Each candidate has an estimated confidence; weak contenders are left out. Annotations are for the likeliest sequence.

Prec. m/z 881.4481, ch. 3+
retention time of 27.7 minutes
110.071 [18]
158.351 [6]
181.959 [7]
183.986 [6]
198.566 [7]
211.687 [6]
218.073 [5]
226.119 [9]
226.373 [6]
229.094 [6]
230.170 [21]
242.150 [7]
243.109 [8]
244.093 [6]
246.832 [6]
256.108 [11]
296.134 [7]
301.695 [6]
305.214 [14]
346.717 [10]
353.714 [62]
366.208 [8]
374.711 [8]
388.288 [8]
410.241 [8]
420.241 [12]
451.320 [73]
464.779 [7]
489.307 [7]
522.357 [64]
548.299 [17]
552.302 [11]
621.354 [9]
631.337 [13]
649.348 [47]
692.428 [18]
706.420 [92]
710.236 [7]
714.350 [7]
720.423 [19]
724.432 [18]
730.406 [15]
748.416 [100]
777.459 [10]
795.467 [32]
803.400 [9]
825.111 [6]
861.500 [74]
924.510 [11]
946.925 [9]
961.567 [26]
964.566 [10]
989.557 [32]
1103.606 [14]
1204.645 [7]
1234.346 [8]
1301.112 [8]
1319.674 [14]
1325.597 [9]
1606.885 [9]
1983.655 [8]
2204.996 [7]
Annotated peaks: y1 +K[TMTpro] = 451.320, y2 +A = 522.357, y3 +W[Oxidation] = 724.432, y4 +A = 795.467, y5 +E = 924.510, b1 +[TMTpro]-D = 420.241, b2 +Q = 548.299, b3 +T = 649.348, b4 +V = 748.416, b5 +I = 861.500, b6 +Q = 989.557, b7 +N = 1103.606, b8 +T = 1204.645, b9 +D = 1319.674, y3-H2O = 706.420, y4-H2O = 777.459, b3-H2O = 631.337, b4-H2O = 730.406, a3 = 621.354, a4 = 720.423, a6 = 961.567, internal NN = 229.094, internal IQ = 242.150, internal QN = 243.109, internal NE = 244.093, tag ion = 305.214
Top hit: [TMTpro]-DQTVIQNTDGNNNEAW[Oxidation]AK[TMTpro]
Confidence: high
Error: -0.2 ppm
Backbone bonds with an ion: 14 of 17
Taxon: Bos taurus

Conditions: Sampled organism(s): Mus musculus. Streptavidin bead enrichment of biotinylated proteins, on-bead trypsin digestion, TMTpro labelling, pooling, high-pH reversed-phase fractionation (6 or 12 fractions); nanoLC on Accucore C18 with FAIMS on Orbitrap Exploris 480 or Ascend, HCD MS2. Sample conditions: extract: streptavidin-enriched biotinylated proteins; fraction: fraction 3. Peptides were generated by digestion with trypsin. Fragmentation: HCD.